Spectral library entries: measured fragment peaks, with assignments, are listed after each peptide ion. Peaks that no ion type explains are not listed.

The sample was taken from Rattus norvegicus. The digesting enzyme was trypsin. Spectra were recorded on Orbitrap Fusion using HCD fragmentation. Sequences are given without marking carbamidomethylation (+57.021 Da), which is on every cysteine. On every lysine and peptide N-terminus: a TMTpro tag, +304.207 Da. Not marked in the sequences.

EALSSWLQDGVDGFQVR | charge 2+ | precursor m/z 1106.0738
> 606.336; 100 <y5+>
> 877.452; 52 <y8+>
> 434.257; 36 <b1+>
> 505.294; 24 <b2+>
> 618.378; 16 <b3+>
> 175.119; 15 <y1+>
> 705.410; 9 <b4+>
> 406.262; 9 <a1+>
> 774.432; 8 <b5-H2O+>
> 792.442; 8 <b5+>
> 333.155; 7 <int GFQ>
> 120.081; 6 <immonium F>
> 305.214; 6 <whole tag>
> 158.092; 6 <y1-NH3+>
> 590.383; 6 <a3+>
> 257.161; 5 <y2-NH3+>
> 477.298; 4 <a2+>
> 589.309; 4 <y5-NH3+>
> 950.526; 4 <a6+>
> 992.480; 4 <y9+>
> 960.510; 4 <b6-H2O+>
> 205.097; 3 <int GF>
> 159.092; 3 <immonium W>
> 978.520; 3 <b6+>
> 177.102; 3 <int GF-CO>
> 1233.622; 3 <y11+>
> 860.426; 3 <y8-NH3+>
> 385.218; 3 <y3-NH3+>
> 687.399; 3 <b4-H2O+>
> 1593.765; 3 <y14+>
> 1120.534; 3 <y10+>
> 721.358; 3 <y6+>
> 1091.602; 3 <b7+>
Certainty: 99%